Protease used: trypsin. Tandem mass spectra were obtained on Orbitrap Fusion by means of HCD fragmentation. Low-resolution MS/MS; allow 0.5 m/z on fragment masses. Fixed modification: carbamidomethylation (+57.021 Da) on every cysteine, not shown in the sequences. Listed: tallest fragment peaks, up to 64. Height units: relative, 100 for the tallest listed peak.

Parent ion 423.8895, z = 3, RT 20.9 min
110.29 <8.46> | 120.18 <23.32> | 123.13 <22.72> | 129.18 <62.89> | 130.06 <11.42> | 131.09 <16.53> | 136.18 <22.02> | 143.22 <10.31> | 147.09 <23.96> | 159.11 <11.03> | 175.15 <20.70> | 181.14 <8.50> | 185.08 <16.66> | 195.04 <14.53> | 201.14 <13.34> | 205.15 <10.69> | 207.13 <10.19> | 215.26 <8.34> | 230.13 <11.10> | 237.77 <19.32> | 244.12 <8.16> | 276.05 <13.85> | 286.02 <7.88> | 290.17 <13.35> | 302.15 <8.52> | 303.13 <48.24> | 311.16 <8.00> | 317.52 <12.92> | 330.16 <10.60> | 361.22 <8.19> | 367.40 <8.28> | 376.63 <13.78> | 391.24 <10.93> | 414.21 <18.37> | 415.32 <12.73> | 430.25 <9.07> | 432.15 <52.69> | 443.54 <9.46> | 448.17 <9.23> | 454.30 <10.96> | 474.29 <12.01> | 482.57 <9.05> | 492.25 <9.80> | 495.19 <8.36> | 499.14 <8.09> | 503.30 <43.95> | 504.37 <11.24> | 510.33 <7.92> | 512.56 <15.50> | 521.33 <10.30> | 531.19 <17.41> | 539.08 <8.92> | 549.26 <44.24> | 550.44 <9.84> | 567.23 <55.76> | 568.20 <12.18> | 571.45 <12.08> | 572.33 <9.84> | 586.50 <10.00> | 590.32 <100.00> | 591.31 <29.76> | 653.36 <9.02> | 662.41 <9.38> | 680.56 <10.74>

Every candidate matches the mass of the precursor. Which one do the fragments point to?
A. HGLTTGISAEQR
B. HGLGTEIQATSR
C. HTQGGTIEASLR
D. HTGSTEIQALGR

A - HGLTTGISAEQR. Count the b and y ions that match: 10 for A, 6 for B, 5 for C and 3 for D.

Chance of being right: 99%
Matched peaks:
  590.32 y5
  567.23 b6 or y11^2
  432.15 y3
  303.13 y2
  549.26 b6-18
  503.30 y4
  591.31 y5+i
  175.15 y1
  414.21 y3-18
  195.04 b2
  290.17 b3-18
  504.37 y4+i
  205.15 b4^2
  550.44 b6-18+i
  492.25 b5-18
  510.33 b5
  286.02 y2-17